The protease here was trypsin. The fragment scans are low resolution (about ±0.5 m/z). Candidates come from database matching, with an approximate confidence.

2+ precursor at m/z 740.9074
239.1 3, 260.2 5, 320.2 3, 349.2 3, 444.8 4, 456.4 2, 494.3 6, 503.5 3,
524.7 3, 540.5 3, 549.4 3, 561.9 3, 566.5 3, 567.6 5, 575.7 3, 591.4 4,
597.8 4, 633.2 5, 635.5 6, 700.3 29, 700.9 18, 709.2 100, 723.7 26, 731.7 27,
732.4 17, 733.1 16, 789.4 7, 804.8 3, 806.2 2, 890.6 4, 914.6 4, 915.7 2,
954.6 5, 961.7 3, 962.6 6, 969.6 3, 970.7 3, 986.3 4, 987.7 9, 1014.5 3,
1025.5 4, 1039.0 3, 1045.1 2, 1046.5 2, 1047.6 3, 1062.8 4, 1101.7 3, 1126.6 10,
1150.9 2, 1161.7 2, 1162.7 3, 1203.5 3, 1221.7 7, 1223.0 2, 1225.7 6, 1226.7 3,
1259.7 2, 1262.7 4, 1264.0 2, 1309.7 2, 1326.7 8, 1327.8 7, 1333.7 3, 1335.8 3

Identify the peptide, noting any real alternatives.
[+26.0157]-KTVTAM[+15.9949]DVVYALK
ID confidence: 0.90

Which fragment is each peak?
* 239.1 = b2-NH3+
* 260.2 = y2+
* 456.4 = b4+
* 731.7 = precursor-H2O++
* 789.4 = b7+
* 954.6 = y8+
* 969.6 = b9-H2O+
* 987.7 = b9+
* 1025.5 = y9+
* 1126.6 = y10+
* 1221.7 = b11+
* 1225.7 = y11+
* 1226.7 = y11+ iso1
* 1309.7 = y12-NH3+
* 1326.7 = y12+
* 1327.8 = y12+ iso1